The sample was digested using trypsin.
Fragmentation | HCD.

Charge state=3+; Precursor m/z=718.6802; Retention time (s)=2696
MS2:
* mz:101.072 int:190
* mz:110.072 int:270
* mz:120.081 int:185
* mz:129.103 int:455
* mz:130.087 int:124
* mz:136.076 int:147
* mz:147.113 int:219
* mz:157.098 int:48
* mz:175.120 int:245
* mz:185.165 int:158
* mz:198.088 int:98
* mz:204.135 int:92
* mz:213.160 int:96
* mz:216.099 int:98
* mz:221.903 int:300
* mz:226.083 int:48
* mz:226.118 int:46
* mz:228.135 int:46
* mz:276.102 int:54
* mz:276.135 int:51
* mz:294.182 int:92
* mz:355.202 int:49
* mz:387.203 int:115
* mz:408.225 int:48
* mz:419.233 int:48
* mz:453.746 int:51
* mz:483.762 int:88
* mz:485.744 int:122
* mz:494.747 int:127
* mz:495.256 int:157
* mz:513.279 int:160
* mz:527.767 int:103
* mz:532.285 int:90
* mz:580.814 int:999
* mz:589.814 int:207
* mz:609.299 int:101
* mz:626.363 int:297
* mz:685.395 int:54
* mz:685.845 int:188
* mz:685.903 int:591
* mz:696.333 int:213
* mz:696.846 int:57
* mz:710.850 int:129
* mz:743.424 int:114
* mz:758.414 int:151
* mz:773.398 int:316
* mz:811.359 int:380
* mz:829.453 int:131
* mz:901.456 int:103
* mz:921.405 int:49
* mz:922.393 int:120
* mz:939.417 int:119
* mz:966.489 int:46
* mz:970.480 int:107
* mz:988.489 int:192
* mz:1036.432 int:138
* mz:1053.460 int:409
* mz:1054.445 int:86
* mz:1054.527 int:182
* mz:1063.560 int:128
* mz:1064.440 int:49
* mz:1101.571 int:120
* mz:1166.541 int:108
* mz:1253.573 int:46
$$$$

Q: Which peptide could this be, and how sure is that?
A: IRNELM[Oxidation]QSLNQDSNSNFK
Confidence in the match: 0.99
Other contenders: none close

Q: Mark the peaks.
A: 147.113 y1 +K, 294.182 y2 +F, 408.225 y3 +N, 495.256 y4 +S, 609.299 y5 +N, 696.333 y6 +S, 811.359 y7 +D, 939.417 y8 +Q, 1053.460 y9 +N, 1166.541 y10 +L, 1253.573 y11 +S, 513.279 b4, 626.363 b5 +L, 773.398 b6 +M[Oxidation], 387.203 b6^2+, 901.456 b7 +Q, 988.489 b8 +S, 494.747 b8^2+, 1101.571 b9 +L, 129.103 y1-H2O, 130.087 y1-NH3, 921.405 y8-H2O, 922.393 y8-NH3, 1036.432 y9-NH3, 970.480 b8-H2O, 485.744 b8-H2O^2+, 198.088 internal QS-H2O, 216.099 internal QS, 228.135 internal LN, 276.102 internal M[Oxidation]Q, 101.072 Imm-Q, 120.081 Imm-F

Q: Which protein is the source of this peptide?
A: Thyroid receptor-interacting protein 11 (TRIP11, Q15643), residues 623 to 640.